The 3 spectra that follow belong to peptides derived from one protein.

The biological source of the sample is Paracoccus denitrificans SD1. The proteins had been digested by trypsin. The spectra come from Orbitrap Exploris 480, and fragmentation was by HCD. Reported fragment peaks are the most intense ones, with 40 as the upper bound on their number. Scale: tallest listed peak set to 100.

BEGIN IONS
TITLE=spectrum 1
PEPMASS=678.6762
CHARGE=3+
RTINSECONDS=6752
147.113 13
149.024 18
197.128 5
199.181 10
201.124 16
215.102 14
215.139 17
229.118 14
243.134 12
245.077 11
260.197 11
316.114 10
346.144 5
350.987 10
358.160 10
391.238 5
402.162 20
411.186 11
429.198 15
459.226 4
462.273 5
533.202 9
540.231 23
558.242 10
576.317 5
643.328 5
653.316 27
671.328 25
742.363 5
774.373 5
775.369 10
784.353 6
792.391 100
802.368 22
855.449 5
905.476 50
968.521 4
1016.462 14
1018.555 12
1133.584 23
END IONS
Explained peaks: 147.11 y1+ +K, 260.20 y2+ +L, 391.24 y3+ +M, 462.27 y4+ +A, 576.32 y5+ +N, 792.39 y7+ +DT, 905.48 y8+ +I, 1018.56 y9+ +L, 1133.58 y10+ +D, 243.13 b2+ +EL, 429.20 b4+ +AD, 558.24 b5+ +E, 671.33 b6+ +L, 802.37 b7+ +M, 1016.46 b9+ +VD, 774.37 y7-H2O+, 775.37 y7-NH3+, 411.19 b4-H2O+, 540.23 b5-H2O+, 653.32 b6-H2O+, 784.35 b7-H2O+, 215.14 a2+, 643.33 a6+, 201.12 int. DL-CO, 215.10 int. VD, 229.12 int. DL, 245.08 int. DE, 316.11 int. ADE, 346.14 int. MVD, 358.16 int. DEL, 402.16 int. DTNA, 459.23 int. LMVD
Peptide call: ELADELMVDLIDTNAMLK
Assignment confidence: confident, 99%

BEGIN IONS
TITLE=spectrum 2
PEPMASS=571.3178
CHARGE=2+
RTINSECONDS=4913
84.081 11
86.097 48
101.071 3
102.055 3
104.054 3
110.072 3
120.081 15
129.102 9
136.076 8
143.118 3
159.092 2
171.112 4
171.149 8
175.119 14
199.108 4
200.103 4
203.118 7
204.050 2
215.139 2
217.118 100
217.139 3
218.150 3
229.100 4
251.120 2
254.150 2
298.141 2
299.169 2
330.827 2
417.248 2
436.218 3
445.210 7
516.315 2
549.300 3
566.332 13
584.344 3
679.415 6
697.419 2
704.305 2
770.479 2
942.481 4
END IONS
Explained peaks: 217.12 y2+ +PT, 445.21 y4+ +PM, 200.10 b2+ +QA, 299.17 b3+ +V, 584.34 b6+ +ATL, 697.42 b7+ +I, 102.06 y1-H2O+, 199.11 y2-H2O+, 566.33 b6-H2O+, 679.42 b7-H2O+, 101.07 a1+, 143.12 int. AV-CO, 171.11 int. AV, 215.14 int. TL, 229.10 int. PM, 86.10 immonium L/I, 104.05 immonium M
Peptide call: QAVATLIPMPT
Assignment confidence: confident, 99%

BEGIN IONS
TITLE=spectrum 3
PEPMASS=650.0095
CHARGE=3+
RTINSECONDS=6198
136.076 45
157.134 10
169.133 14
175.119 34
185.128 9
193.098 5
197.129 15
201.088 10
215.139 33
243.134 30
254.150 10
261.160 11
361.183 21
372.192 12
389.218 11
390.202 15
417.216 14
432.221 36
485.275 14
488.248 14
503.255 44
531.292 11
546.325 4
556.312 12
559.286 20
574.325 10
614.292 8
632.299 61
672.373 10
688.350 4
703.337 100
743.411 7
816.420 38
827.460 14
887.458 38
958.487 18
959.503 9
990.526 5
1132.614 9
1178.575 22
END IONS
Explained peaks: 175.12 y1+ +R, 361.18 y3+ +AD, 432.22 y4+ +A, 503.26 y5+ +A, 632.30 y6+ +E, 703.34 y7+ +A, 816.42 y8+ +L, 887.46 y9+ +A, 958.49 y10+ +A, 1178.58 y12+ +GY, 243.13 b2+ +EL, 390.20 b3+ +F, 574.33 b5+ +LA, 827.46 b8+ +PVG, 990.53 b9+ +Y, 1132.61 b11+ +AA, 614.29 y6-H2O+, 372.19 b3-H2O+, 485.28 b4-H2O+, 556.31 b5-H2O+, 215.14 a2+, 546.33 a5+, 157.13 int. LA-CO, 169.13 int. PV-CO, 185.13 int. LA, 197.13 int. PV, 201.09 int. AE, 254.15 int. PVG, 261.16 int. LF, 417.22 int. PVGY, 488.25 int. PVGYA, 559.29 int. PVGYAA, 136.08 immonium Y
Peptide call: ELFLAPVGYAALAEAAADR
Assignment confidence: confident, 99%

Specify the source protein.
SGNH hydrolase-type esterase domain-containing protein (Pden_3602, A1B825).

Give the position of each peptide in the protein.
ELFLAPVGYAALAEAAADR (49-67), ELADELMVDLIDTNAMLK (300-317), QAVATLIPMPT (675-685).

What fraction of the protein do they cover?
Coverage by residue: 48 of 685 (7%).